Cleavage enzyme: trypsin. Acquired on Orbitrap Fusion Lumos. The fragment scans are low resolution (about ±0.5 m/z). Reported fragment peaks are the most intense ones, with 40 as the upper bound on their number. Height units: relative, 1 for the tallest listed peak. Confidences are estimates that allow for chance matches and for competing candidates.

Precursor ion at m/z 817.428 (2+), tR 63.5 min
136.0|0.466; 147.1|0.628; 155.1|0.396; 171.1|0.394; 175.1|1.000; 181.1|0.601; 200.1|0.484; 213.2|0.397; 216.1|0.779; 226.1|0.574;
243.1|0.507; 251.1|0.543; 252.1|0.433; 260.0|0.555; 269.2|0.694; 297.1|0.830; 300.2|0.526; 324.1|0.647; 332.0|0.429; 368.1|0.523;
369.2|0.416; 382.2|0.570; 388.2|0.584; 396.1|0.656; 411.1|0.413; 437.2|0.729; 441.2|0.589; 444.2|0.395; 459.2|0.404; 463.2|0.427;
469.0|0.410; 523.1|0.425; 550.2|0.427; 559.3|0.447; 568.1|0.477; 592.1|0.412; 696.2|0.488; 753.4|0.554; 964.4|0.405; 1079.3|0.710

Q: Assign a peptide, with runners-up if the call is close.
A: AGNTNVIHMHGELLK 99%

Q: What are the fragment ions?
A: 147.1 -> y1, 243.1 -> b3, 260.0 -> y2, 559.3 -> y5, 696.2 -> y6 or y12^2, 753.4 -> y13^2, 964.4 -> y8

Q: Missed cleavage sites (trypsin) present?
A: None.

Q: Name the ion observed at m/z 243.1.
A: The ion b3 accounts for m/z 243.1: the first 3 residues (AGN), charge 1+.

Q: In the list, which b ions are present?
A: b3.

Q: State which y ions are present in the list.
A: y1, y2, y5, y8 and y13.